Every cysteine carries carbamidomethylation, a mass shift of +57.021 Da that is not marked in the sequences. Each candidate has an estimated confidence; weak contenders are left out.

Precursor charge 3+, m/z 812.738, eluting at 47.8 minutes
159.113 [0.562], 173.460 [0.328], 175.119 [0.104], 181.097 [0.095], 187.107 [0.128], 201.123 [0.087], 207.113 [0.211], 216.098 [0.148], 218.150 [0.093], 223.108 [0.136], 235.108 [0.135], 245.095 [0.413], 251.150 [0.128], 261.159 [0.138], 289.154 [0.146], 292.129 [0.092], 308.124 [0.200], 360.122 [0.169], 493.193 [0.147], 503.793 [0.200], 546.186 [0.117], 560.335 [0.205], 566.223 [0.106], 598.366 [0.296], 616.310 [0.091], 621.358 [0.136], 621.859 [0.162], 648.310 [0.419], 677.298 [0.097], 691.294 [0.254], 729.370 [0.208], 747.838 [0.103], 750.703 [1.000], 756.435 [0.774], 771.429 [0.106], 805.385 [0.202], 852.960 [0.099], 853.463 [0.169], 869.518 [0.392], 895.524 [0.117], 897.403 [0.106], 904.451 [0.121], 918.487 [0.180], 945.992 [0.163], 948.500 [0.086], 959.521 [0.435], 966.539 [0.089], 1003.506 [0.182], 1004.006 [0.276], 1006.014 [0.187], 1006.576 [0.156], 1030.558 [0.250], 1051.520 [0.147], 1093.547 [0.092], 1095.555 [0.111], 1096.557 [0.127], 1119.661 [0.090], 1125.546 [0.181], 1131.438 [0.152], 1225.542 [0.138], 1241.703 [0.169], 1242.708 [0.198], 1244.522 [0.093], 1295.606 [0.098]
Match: SVPM[Oxidation]DGEYGLHDIHIGTPAVVGR
Certainty: possible
Close rivals: SVPM[Oxidation]DGEYGLHDLHIGTPAVVGR - possible
These differ only by I and L, which have the same mass.
Peak identities (best match): [(175.119, "y1"), (598.366, "y6"), (756.435, "y8"), (869.518, "y9"), (1006.576, "y10"), (503.793, "y10^2"), (1119.661, "y11"), (560.335, "y11^2"), (771.429, "y15^2"), (852.960, "y16^2"), (945.992, "y18^2"), (1003.506, "y19^2"), (1125.546, "y21^2"), (750.703, "y21^3"), (187.107, "b2"), (1093.547, "y21-CH4SO^2"), (159.113, "a2"), (360.122, "PM[Oxidation]D internal"), (546.186, "PM[Oxidation]DGE internal"), (853.463, "y16^2 13C"), (1004.006, "y19^2 13C")]

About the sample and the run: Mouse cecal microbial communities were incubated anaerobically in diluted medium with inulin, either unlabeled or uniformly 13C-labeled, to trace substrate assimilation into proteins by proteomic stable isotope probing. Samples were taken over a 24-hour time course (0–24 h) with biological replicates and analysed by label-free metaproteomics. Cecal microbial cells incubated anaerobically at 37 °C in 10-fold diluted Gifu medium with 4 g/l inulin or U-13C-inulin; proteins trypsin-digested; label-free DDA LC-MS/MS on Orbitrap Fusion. enzyme=trypsin. Precursors were fragmented using HCD; instrument: Orbitrap Fusion.